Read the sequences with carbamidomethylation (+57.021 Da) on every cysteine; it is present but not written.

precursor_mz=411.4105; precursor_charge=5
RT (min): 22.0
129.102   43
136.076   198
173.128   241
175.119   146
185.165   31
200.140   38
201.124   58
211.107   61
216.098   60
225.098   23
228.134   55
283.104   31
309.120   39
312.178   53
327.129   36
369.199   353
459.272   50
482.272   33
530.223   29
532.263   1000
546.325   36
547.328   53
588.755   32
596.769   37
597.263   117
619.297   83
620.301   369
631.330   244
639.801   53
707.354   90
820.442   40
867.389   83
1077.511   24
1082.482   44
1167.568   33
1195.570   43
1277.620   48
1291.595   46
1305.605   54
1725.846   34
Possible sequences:
- VQTNLSHDKNGDIVYGHR 90%
Formula: C87H137N29O29
Precursor error: +1.2 ppm
Cleavages seen: 6 of 17
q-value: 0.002
Organism: Plasmodium falciparum
Measured neutral mass: 2052.016 Da
Identified fragments: 136.076 (imm Y), 173.128 (LS-CO internal), 175.119 (y1), 200.140 (a2), 201.124 (LS internal), 211.107 (b2-NH3), 216.098 (TN internal), 225.098 (SH internal), 228.134 (b2), 312.178 (y2), 369.199 (y3), 532.263 (y4), 631.330 (y5), 1291.595 (b12-H2O)

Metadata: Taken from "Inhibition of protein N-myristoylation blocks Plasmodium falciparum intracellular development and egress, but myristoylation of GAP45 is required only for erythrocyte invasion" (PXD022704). The sample originates from Plasmodium falciparum 3D7. Digestion was done with trypsin. For these measurements the instrument was Q Exactive.